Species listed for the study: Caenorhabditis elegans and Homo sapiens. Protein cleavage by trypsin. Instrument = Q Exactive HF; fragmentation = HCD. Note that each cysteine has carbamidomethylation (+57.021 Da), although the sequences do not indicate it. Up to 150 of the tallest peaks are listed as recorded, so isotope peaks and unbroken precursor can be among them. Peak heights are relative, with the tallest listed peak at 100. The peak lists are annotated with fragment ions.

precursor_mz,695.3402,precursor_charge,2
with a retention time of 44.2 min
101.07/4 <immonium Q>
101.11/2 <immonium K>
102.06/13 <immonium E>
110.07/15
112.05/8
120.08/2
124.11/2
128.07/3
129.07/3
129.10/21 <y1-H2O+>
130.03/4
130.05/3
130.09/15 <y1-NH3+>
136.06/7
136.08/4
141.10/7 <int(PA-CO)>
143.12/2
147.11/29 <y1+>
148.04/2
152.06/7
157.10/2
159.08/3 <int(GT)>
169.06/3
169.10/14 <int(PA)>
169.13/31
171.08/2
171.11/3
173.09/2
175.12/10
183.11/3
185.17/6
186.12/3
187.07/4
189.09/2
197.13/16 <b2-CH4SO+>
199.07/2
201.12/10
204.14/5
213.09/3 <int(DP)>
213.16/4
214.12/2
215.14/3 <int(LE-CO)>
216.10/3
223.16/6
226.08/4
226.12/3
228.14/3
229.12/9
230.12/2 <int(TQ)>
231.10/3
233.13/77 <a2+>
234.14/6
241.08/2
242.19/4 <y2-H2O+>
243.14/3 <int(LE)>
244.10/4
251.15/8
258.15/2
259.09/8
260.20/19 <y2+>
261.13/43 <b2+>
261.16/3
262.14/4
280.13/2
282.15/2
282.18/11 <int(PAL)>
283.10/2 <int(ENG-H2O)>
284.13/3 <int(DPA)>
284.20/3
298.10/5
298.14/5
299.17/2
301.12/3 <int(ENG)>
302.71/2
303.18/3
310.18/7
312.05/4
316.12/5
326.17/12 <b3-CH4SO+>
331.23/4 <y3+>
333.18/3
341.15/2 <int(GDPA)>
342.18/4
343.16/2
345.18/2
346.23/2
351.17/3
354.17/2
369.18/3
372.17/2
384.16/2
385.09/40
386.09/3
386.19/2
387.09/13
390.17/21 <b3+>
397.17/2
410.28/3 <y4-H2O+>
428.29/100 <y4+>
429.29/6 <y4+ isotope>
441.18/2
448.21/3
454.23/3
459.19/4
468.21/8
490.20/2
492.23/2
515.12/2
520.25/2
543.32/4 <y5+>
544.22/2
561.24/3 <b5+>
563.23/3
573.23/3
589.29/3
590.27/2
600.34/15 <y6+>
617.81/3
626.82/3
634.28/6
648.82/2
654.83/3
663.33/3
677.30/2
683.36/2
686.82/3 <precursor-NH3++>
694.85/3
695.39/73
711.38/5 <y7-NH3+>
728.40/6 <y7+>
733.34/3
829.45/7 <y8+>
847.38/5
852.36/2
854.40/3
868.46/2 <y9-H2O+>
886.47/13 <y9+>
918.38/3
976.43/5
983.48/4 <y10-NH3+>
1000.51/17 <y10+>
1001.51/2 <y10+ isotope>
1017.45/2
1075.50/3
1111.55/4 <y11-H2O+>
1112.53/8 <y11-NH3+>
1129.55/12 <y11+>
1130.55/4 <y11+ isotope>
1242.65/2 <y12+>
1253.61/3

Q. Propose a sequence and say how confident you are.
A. M[+15.9949]LENGTQGDPALK (0.99)
Another precursor seems to contribute: EGEVENVADDADK [z=2] - 187.07 = b2+; 262.14 = y2+; 316.12 = b3+; 333.18 = y3+; 448.21 = y4+; 563.23 = y5+; 733.34 = y7+; 847.38 = y8+; 1075.50 = y10+